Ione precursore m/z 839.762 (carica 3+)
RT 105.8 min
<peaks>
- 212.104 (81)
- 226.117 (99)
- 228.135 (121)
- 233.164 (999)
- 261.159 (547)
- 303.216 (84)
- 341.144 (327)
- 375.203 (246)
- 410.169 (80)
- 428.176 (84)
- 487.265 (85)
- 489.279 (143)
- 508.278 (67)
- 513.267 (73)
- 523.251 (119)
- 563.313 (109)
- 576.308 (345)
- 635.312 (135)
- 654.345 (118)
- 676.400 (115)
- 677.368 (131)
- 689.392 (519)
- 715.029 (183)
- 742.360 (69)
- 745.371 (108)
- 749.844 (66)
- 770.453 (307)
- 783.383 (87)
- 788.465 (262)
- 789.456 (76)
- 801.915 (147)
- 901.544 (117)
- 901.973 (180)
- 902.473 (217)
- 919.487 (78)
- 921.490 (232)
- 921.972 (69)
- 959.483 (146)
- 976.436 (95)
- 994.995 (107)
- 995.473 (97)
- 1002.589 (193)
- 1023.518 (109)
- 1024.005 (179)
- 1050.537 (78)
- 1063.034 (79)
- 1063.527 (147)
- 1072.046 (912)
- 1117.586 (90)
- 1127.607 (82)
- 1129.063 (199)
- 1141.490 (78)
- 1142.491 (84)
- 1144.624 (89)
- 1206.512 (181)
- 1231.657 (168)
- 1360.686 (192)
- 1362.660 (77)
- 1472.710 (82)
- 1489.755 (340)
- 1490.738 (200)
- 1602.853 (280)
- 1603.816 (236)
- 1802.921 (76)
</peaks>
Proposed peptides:
- FLNPGADSIIEENDTLVLSGERK (fairly high, 90%)
PTMs: none | Chemical formula: C109H177N29O39 | Theoretical neutral mass: 2516.2758 Da | Explained intensity: 71% | Bond coverage: 17 of 22 | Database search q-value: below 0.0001 | Protein: K+/H+ antiporter for K+ efflux (BATR1942_02550, A0ABM5LUD9) | Organism: Bacillus atrophaeus | Measured neutral mass: 2516.264 Da | Order not fixed by the main ion series: F1-L2, S8-I9, N13-D14, G20-E21, R22-K23
Peaks accounted for: int NP at 212.104, int PGA at 226.117, int LN at 228.135, a2 at 233.164, b2 at 261.159, y2 at 303.216, int PGAD at 341.144, b3 at 375.203, int PGADS at 428.176, y4 at 489.279, y5 at 576.308, y6 at 689.392, y20^3 at 715.029, y13^2 at 745.371, y7-H2O at 770.453, y7 at 788.465, y14^2 at 801.915, y8 at 901.544, y16^2 at 901.973, y16^2 M+1 at 902.473, y17^2 at 959.483, y18^2 at 994.995, y9 at 1002.589, y19^2 at 1023.518, y20-H2O^2 at 1063.034, y20-NH3^2 at 1063.527, y20^2 at 1072.046, y21^2 at 1129.063, y11 at 1231.657, y12 at 1360.686, y13-NH3 at 1472.710, y13 at 1489.755, y14 at 1602.853, y16 at 1802.921
Probably co-isolated: LSAYKIPEIEFVDELPKNNLGK (3+, m/z 839.80): b5 at 563.313, b6 at 676.400, y10 at 1127.607, b10 at 1144.624

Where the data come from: organism=Bacillus atrophaeus ATCC 9372. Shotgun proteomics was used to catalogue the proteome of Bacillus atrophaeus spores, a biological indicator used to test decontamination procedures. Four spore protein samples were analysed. Enzymatic digestion was performed using trypsin. Acquired on Q Exactive HF.